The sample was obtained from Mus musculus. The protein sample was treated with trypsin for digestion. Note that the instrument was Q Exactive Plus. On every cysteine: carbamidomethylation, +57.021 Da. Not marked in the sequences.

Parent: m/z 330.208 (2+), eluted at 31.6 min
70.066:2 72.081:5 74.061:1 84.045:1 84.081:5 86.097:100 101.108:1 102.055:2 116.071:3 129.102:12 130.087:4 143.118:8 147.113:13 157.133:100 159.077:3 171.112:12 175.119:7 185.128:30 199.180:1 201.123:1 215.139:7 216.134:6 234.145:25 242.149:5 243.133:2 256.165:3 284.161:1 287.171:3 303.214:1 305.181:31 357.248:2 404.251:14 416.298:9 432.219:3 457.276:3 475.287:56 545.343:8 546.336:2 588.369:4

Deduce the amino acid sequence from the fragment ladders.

A neutral mass of 658.401 Da follows from the precursor at m/z 330.208 with charge 2+.

The y series is read from the C-terminus and starts from water plus a proton (19.018):
y1 147.113: +128.095 = K
y2 234.145: +87.032 = S
y3 305.181: +71.036 = A
y4 404.251: +99.070 = V
y5 475.287: +71.036 = A
y6 588.369: +113.082 = L/I
Delta mass, final y ion to intact peptide (MH+): 71.04 = A

b series (read from the N-terminus; start 1.007, a proton):
b2 185.128: +184.121 = a gap, perhaps A + L/I
b3 256.165: +71.037 = A

Sequence matched: ALAVASK (theoretical mass 658.401 Da). The masses do not tell L from I, so that choice is not read from the ladders.

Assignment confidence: very strong
Explained peaks:
m/z 147.11: y1
m/z 234.15: y2
m/z 305.18: y3
m/z 404.25: y4
m/z 475.29: y5
m/z 588.37: y6
m/z 185.13: b2
m/z 256.17: b3
m/z 129.10: y1-H2O
m/z 130.09: y1-NH3
m/z 216.13: y2-H2O
m/z 287.17: y3-H2O
m/z 457.28: y5-H2O
m/z 157.13: a2
m/z 143.12: internal AV-CO
m/z 159.08: internal AS
m/z 171.11: internal AV
m/z 242.15: internal AVA
m/z 72.08: imm(V)
m/z 84.08: imm(K-NH3)
m/z 86.10: imm(L/I)
m/z 101.11: imm(K)